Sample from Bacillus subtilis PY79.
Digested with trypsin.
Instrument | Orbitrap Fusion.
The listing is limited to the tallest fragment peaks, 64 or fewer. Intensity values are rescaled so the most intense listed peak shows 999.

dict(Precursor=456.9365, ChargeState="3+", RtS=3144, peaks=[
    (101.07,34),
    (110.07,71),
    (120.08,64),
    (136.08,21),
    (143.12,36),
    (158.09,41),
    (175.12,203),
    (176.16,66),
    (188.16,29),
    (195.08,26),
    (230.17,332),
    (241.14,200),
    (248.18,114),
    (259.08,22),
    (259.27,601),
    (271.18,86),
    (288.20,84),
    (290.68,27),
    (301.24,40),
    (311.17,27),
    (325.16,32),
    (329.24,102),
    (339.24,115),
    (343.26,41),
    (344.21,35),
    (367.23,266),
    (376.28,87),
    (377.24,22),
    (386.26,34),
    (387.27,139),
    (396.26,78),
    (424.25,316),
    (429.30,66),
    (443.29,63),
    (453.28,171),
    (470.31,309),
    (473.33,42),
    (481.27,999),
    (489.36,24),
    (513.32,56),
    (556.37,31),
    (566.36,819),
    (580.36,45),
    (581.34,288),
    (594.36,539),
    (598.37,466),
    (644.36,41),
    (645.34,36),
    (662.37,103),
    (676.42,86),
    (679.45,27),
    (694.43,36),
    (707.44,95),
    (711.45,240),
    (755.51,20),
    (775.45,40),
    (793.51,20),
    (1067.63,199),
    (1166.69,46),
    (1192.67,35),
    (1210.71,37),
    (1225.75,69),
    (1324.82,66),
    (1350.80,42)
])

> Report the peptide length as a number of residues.
The peptide is 10 residues long.

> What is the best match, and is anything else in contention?
(tmt)-HGGILQM(ox)VLR
How sure: secure

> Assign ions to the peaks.
  101.07 imm Q
  110.07 imm H
  158.09 y1-NH3
  175.12 y1
  230.17 cleaved tag
  241.14 b3^2
  271.18 y2-NH3
  288.20 y2
  339.24 a1
  367.23 b1
  387.27 y3
  396.26 a2
  424.25 b2
  453.28 a3
  470.31 y4-CH4SO
  481.27 b3
  566.36 a4
  594.36 b4
  598.37 y5-CH4SO
  645.34 y5-NH3
  662.37 y5
  679.45 a5
  707.44 b5
  711.45 y6-CH4SO
  775.45 y6

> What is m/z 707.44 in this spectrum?
Assignment for m/z 707.44: b5, i.e. the first 5 residues (HGGIL), charge 1+.